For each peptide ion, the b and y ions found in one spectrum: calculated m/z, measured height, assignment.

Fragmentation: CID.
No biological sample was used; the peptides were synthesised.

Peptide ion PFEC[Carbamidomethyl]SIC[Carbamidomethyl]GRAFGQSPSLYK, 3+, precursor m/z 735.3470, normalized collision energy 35
245.13 ... 10 = b2, 255.65 ... 1 = y4 2+, 304.18 ... 1 = y5 2+
310.18 ... 5 = y2, 374.17 ... 15 = b3, 423.26 ... 2 = y3
440.23 ... 1 = y8 2+, 510.29 ... 2 = y4, 513.77 ... 1 = y9 2+
534.20 ... 10 = b4, 549.28 ... 5 = y10 2+, 554.24 ... 7 = b9 2+
589.76 ... 7 = b10 2+, 607.34 ... 11 = y5, 621.23 ... 7 = b5
627.34 ... 4 = y11 2+, 655.85 ... 25 = y12 2+, 663.29 ... 8 = b11 2+
691.80 ... 6 = b12 2+, 694.38 ... 7 = y6, 755.83 ... 5 = b13 2+
792.40 ... 26 = y14 2+, 799.35 ... 6 = b14 2+, 822.44 ... 4 = y7
835.92 ... 48 = y15 2+, 847.87 ... 1 = b15 2+, 879.46 ... 12 = y8
894.35 ... 4 = b7, 915.93 ... 100 = y16 2+, 951.37 ... 1 = b8
1026.53 ... 5 = y9, 1029.46 ... 6 = b18 2+, 1053.99 ... 74 = y18 2+
1097.56 ... 4 = y10, 1107.47 ... 1 = b9, 1178.51 ... 1 = b10
1253.66 ... 1 = y11, 1310.69 ... 1 = y12, 1325.58 ... 2 = b11
1382.60 ... 1 = b12, 1470.72 ... 1 = y13, 1510.66 ... 1 = b13
1597.69 ... 1 = b14

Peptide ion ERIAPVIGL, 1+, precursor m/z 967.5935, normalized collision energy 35
286.15 ... 4 = b2, 302.21 ... 2 = y3, 399.24 ... 3 = b3
401.28 ... 1 = y4, 470.27 ... 7 = b4, 498.33 ... 19 = y5
567.32 ... 1 = b5, 569.37 ... 5 = y6, 666.39 ... 8 = b6
682.45 ... 1 = y7, 779.48 ... 9 = b7, 836.50 ... 35 = b8
838.55 ... 100 = y8

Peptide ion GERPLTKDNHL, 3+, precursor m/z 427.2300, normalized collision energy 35
132.10 ... 4 = y1, 172.09 ... 1 = b3 2+, 187.07 ... 2 = b2
192.11 ... 1 = y3 2+, 220.62 ... 1 = b4 2+, 249.62 ... 1 = y4 2+
269.16 ... 5 = y2, 277.16 ... 2 = b5 2+, 313.67 ... 12 = y5 2+
327.68 ... 8 = b6 2+, 343.17 ... 7 = b3, 364.19 ... 7 = y6 2+
391.73 ... 2 = b7 2+, 420.73 ... 1 = y7 2+, 440.23 ... 9 = b4
449.24 ... 24 = b8 2+, 469.26 ... 4 = y8 2+, 498.23 ... 28 = y4
506.26 ... 10 = b9 2+, 547.31 ... 6 = y9 2+, 553.31 ... 19 = b5
574.79 ... 100 = b10 2+, 626.33 ... 12 = y5, 654.36 ... 17 = b6
727.37 ... 4 = y6, 782.45 ... 1 = b7, 840.46 ... 1 = y7
897.48 ... 1 = b8, 937.51 ... 1 = y8, 1011.52 ... 1 = b9

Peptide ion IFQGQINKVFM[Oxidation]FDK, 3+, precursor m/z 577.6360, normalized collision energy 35
205.11 ... 1 = y3 2+, 261.16 ... 15 = b2, 262.14 ... 3 = y2
278.63 ... 1 = y4 2+, 352.16 ... 1 = y5 2+, 389.22 ... 6 = b3
401.69 ... 1 = y6 2+, 409.21 ... 1 = y3, 446.24 ... 1 = b4
465.74 ... 4 = y7 2+, 556.24 ... 6 = y4, 579.30 ... 1 = y9 2+
588.33 ... 1 = b10 2+, 643.33 ... 2 = y10 2+, 661.85 ... 1 = b11 2+
671.84 ... 32 = y11 2+, 687.38 ... 1 = b6, 703.31 ... 12 = y5
735.87 ... 100 = y12 2+, 792.90 ... 3 = b13 2+, 801.43 ... 2 = b7
802.38 ... 4 = y6, 929.52 ... 1 = b8, 930.48 ... 1 = y7
1028.59 ... 1 = b9, 1044.52 ... 1 = y8, 1157.60 ... 1 = y9
1175.66 ... 1 = b10, 1322.69 ... 1 = b11, 1342.68 ... 1 = y11

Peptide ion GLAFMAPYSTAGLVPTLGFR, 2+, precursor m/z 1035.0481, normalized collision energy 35
322.19 ... 1 = y2, 379.21 ... 3 = y3, 389.22 ... 1 = b4
492.29 ... 3 = y4, 520.26 ... 3 = b5, 566.33 ... 1 = y11 2+
591.30 ... 11 = b6, 593.34 ... 1 = y5, 688.35 ... 1 = b7
690.39 ... 100 = y6, 691.38 ... 35 = y13 2+, 739.90 ... 5 = y14 2+
775.42 ... 6 = y15 2+, 789.46 ... 29 = y7, 840.94 ... 2 = y16 2+
851.41 ... 3 = b8, 902.55 ... 4 = y8, 914.48 ... 3 = y17 2+
938.44 ... 3 = b9, 950.00 ... 1 = y18 2+, 959.57 ... 20 = y9
1030.60 ... 1 = y10, 1039.49 ... 1 = b10, 1110.53 ... 6 = b11
1131.65 ... 7 = y11, 1167.55 ... 2 = b12, 1218.68 ... 7 = y12
1280.63 ... 12 = b13, 1379.70 ... 40 = b14, 1381.75 ... 10 = y13
1476.76 ... 1 = b15, 1478.80 ... 54 = y14, 1549.84 ... 10 = y15
1577.80 ... 1 = b16, 1680.88 ... 2 = y16, 1690.89 ... 3 = b17
1747.91 ... 1 = b18, 1827.95 ... 1 = y17, 1894.98 ... 1 = b19

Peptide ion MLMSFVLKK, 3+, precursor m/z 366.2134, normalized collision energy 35
138.11 ... 1 = y2 2+, 147.11 ... 2 = y1, 194.65 ... 1 = y3 2+
244.18 ... 1 = y4 2+, 245.13 ... 12 = b2, 275.21 ... 1 = y2
317.72 ... 3 = y5 2+, 361.23 ... 1 = y6 2+, 376.17 ... 1 = b3
388.29 ... 4 = y3, 426.75 ... 100 = y7 2+, 475.76 ... 2 = b8 2+
483.30 ... 66 = y8 2+, 487.36 ... 2 = y4, 610.27 ... 1 = b5
634.43 ... 1 = y5, 709.34 ... 1 = b6, 721.46 ... 2 = y6
822.43 ... 1 = b7, 852.50 ... 1 = y7

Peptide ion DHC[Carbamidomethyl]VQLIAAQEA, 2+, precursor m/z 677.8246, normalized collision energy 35
219.10 ... 3 = y2, 253.09 ... 2 = b2, 347.16 ... 9 = y3
377.17 ... 1 = b6 2+, 413.12 ... 3 = b3, 418.19 ... 14 = y4
469.23 ... 10 = b8 2+, 489.23 ... 43 = y5, 504.75 ... 14 = b9 2+
512.19 ... 8 = b4, 568.78 ... 10 = b10 2+, 602.31 ... 17 = y6
620.31 ... 16 = y11 2+, 633.30 ... 69 = b11 2+, 640.25 ... 12 = b5
715.40 ... 7 = y7, 753.33 ... 19 = b6, 843.46 ... 5 = y8
866.42 ... 100 = b7, 937.46 ... 38 = b8, 942.53 ... 1 = y9
1008.49 ... 26 = b9, 1102.56 ... 1 = y10, 1136.55 ... 20 = b10
1239.61 ... 1 = y11, 1265.59 ... 1 = b11

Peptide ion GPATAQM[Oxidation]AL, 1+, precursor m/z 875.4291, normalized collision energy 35
327.17 ... 3 = b4, 350.17 ... 10 = y3, 398.20 ... 6 = b5
478.23 ... 32 = y4, 526.26 ... 31 = b6, 549.27 ... 18 = y5
650.32 ... 45 = y6, 673.30 ... 44 = b7, 721.35 ... 8 = y7
744.33 ... 100 = b8, 818.41 ... 3 = y8

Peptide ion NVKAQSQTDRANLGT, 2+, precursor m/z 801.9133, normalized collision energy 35
290.17 ... 1 = y3, 342.21 ... 4 = b3, 404.21 ... 1 = y4
413.25 ... 16 = b4, 424.22 ... 1 = y8 2+, 429.23 ... 1 = b8 2+
475.25 ... 1 = y5, 486.74 ... 1 = b9 2+, 488.25 ... 1 = y9 2+
531.76 ... 1 = y10 2+, 541.31 ... 14 = b5, 564.79 ... 3 = b10 2+
595.79 ... 1 = y11 2+, 600.31 ... 6 = b11 2+, 628.34 ... 6 = b6
631.31 ... 51 = y12 2+, 631.35 ... 51 = y6, 657.33 ... 38 = b12 2+
695.36 ... 81 = y13 2+, 713.87 ... 100 = b13 2+, 742.38 ... 56 = b14 2+
744.89 ... 16 = y14 2+, 746.38 ... 14 = y7, 756.40 ... 7 = b7
847.43 ... 27 = y8, 857.45 ... 4 = b8, 972.47 ... 36 = b9
975.49 ... 17 = y9, 1062.52 ... 61 = y10, 1128.58 ... 13 = b10
1190.58 ... 39 = y11, 1199.61 ... 16 = b11, 1261.61 ... 87 = y12
1313.66 ... 3 = b12, 1389.71 ... 14 = y13, 1426.74 ... 1 = b13
1483.76 ... 1 = b14, 1488.78 ... 1 = y14

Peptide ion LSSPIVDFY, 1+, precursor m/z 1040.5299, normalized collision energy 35
329.15 ... 2 = y2, 385.21 ... 2 = b4, 444.18 ... 1 = y3
498.29 ... 10 = b5, 543.24 ... 7 = y4, 597.36 ... 20 = b6
656.33 ... 1 = y5, 712.39 ... 31 = b7, 753.38 ... 100 = y6
840.41 ... 41 = y7, 859.46 ... 83 = b8, 927.45 ... 1 = y8

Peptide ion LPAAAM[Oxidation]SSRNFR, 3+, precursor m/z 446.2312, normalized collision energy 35
175.12 ... 1 = y1, 211.14 ... 8 = b2, 218.62 ... 1 = y3 2+
282.18 ... 2 = b3, 296.67 ... 1 = y4 2+, 322.19 ... 2 = y2
340.19 ... 1 = y5 2+, 353.22 ... 2 = b4, 383.70 ... 1 = y6 2+
424.26 ... 2 = b5, 457.22 ... 1 = y7 2+, 492.74 ... 9 = y8 2+
528.26 ... 21 = y9 2+, 563.77 ... 100 = y10 2+, 571.29 ... 1 = b6
581.79 ... 1 = b11 2+, 592.33 ... 1 = y4, 612.30 ... 57 = y11 2+
658.32 ... 1 = b7, 679.36 ... 1 = y5

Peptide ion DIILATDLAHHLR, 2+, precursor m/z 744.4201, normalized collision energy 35
229.12 ... 12 = b2, 288.20 ... 12 = y2, 342.20 ... 41 = b3
425.26 ... 44 = y3, 431.24 ... 4 = y7 2+, 455.29 ... 18 = b4
481.76 ... 9 = y8 2+, 517.28 ... 21 = y9 2+, 526.32 ... 19 = b5
532.29 ... 1 = b10 2+, 562.32 ... 81 = y4, 573.82 ... 58 = y10 2+
600.82 ... 3 = b11 2+, 627.37 ... 9 = b6, 630.36 ... 71 = y11 2+
633.36 ... 54 = y5, 657.36 ... 4 = b12 2+, 686.91 ... 26 = y12 2+
746.44 ... 2 = y6, 855.48 ... 16 = b8, 861.47 ... 47 = y7
926.52 ... 17 = b9, 962.52 ... 100 = y8, 1033.55 ... 96 = y9
1063.58 ... 28 = b10, 1146.64 ... 46 = y10, 1200.64 ... 21 = b11
1259.72 ... 5 = y11, 1313.72 ... 20 = b12

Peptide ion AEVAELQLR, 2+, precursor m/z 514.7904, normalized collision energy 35
175.12 ... 8 = y1, 201.09 ... 46 = b2, 265.18 ... 1 = y4 2+
288.20 ... 27 = y2, 300.16 ... 40 = b3, 329.70 ... 1 = y5 2+
365.22 ... 1 = y6 2+, 371.19 ... 22 = b4, 414.75 ... 65 = y7 2+
416.26 ... 39 = y3, 479.27 ... 3 = y8 2+, 500.24 ... 27 = b5
529.35 ... 52 = y4, 613.32 ... 26 = b6, 658.39 ... 61 = y5
729.43 ... 100 = y6, 741.38 ... 19 = b7, 828.49 ... 75 = y7
854.46 ... 16 = b8, 957.54 ... 1 = y8